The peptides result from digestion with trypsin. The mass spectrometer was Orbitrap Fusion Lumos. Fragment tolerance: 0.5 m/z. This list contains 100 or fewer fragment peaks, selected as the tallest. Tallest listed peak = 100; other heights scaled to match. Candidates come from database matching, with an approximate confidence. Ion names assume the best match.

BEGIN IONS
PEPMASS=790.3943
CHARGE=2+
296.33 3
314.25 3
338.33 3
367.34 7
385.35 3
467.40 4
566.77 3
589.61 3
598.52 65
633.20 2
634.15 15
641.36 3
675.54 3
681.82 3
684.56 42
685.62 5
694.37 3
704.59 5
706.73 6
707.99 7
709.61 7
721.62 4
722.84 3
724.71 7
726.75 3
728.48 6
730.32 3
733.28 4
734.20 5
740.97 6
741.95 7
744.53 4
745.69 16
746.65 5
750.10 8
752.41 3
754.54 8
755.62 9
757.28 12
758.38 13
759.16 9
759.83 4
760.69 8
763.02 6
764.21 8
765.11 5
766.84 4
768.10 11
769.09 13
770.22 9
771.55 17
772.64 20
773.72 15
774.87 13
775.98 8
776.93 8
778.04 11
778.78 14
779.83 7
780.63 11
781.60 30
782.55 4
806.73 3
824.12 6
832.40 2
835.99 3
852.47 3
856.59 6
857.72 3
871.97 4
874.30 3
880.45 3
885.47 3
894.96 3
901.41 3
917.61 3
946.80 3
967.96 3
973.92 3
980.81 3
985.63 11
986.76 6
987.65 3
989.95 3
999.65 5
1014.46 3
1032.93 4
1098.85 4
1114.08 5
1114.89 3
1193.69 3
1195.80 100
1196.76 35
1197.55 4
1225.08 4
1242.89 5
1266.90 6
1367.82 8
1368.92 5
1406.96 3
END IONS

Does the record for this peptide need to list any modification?
Yes, it carries oxidation on M8.

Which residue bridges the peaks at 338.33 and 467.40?
For a gap of 129.07, the match is glutamate (E), with residue mass 129.04.

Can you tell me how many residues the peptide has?
13 residues in total.

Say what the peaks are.
y2 = 338.33, y3 = 467.40, y5 = 709.61, y6 = 856.59, y9 = 1195.80, y9^2 = 598.52, y10^2 = 634.15, y11 = 1367.82, y11^2 = 684.56, b3 = 314.25, b4 = 385.35, b7 = 724.71, b11 = 1242.89, b3-H2O = 296.33, b4-H2O = 367.34, b7-H2O = 706.73, y7 or b9 = 985.63, p-H2O^2 = 781.60, y6+i = 857.72, y9+i = 1196.76, y11+i = 1368.92

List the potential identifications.
  IVTAPIEM(ox)NQEYR (prob. 99%)

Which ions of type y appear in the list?
y2, y3, y5, y6, y9, y10 and y11.

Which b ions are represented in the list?
b3, b4, b7 and b11.

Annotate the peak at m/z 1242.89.
m/z 1242.89 is due to b11, that is, the first 11 residues (IVTAPIEMNQE), charge 1+.